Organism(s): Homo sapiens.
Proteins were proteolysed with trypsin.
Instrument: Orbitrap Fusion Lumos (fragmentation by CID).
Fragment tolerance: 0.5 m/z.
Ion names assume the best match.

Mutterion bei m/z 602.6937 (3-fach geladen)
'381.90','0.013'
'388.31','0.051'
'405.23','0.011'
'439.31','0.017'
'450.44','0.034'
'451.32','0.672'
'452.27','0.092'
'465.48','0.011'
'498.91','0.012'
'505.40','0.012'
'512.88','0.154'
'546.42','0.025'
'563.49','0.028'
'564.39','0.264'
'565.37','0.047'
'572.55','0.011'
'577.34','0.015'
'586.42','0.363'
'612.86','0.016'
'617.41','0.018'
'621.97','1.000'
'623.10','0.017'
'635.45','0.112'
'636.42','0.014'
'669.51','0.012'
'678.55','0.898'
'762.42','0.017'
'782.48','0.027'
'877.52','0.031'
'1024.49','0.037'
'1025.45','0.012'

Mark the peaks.
y1 451.32; y1 isotope 452.27; b7²⁺ 512.88; y2-H2O 546.42; y7-H2O²⁺ 563.49; y2 564.39; y2 isotope 565.37; b8²⁺ 586.42; b9²⁺ 621.97; y3 635.45; y3 isotope 636.42; b10²⁺ 678.55; b5 762.42; y4 782.48; b6 877.52; b7 1024.49; b7 isotope 1025.45

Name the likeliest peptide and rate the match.
(+304.21)-SLSAVDFFALK(+304.21)
Posterior probability: 0.99

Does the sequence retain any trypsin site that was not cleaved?
Zero missed sites.